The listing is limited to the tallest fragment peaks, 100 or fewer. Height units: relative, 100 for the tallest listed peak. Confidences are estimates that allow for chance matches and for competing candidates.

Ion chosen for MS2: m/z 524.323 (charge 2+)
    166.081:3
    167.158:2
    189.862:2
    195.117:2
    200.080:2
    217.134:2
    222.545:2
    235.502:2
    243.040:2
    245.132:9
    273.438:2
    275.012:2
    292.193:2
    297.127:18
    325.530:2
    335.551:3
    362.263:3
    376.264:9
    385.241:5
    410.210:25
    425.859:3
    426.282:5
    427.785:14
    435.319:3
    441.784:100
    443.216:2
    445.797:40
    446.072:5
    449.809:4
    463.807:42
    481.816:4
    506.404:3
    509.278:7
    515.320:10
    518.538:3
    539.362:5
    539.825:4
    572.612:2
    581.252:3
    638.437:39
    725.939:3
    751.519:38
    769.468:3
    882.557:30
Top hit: GRVLLVLMF
Match probability: 0.99
Could also be: none found
Explained intensity: 63%
Bonds covered: 5 of 8
Protein: Surfeit locus protein 4 (SURF4, O15260)
Protein positions: 161-169
Observed mass: 1046.631 Da
Annotated peaks:
* 297.127 = y2
* 410.210 = y3
* 509.278 = y4
* 426.282 = b4
* 539.362 = b5
* 638.437 = b6
* 751.519 = b7
* 376.264 = b7(2+)
* 882.557 = b8
* 441.784 = b8(2+)
* 515.320 = prec-H2O(2+)
* 245.132 = internal-LM

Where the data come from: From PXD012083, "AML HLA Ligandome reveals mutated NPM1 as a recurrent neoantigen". The sample was obtained from Homo sapiens. The sample: material: peripheral blood mononuclear cells; clinical group: acute myeloid leukemia; extract: HLA-bound peptides (immunoprecipitation). Proteolytic digestion was not part of the sample preparation. Precursors were fragmented using CID.